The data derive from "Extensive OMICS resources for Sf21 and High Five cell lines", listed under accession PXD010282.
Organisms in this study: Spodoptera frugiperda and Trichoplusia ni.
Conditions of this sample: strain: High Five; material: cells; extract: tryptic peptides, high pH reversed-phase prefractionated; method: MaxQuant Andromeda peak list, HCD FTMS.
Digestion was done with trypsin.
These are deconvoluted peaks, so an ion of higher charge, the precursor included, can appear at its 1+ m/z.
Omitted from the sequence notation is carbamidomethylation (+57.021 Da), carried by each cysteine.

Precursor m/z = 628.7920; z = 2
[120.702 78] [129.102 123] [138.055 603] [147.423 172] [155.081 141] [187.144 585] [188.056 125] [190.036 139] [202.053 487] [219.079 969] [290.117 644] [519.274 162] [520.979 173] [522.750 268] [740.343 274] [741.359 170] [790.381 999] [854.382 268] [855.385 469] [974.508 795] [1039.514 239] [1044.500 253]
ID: AM(+15.99)ALNFAAM(+15.99)ER, highly likely
Modifications: oxidation on M2 and oxidation on M9; Backbone bonds with an ion: 4 of 10; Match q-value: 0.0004; Source protein: Ankyrin-1-like isoform X1 (LOC113497879, A0A7E5VYS0); Taxon: Trichoplusia ni; Precursor neutral mass: 1255.569 Da
Annotation:
[120.702 78] [none] [129.102 123] [none] [138.055 603] [none] [147.423 172] [none] [155.081 141] [b2-64] [187.144 585] [none] [188.056 125] [none] [190.036 139] [none] [202.053 487] [none] [219.079 969] [b2] [290.117 644] [b3] [519.274 162] [none] [520.979 173] [none] [522.750 268] [none] [740.343 274] [y6] [741.359 170] [none] [790.381 999] [y7-64] [854.382 268] [y7] [855.385 469] [none] [974.508 795] [y9-64] [1039.514 239] [none] [1044.500 253] [none]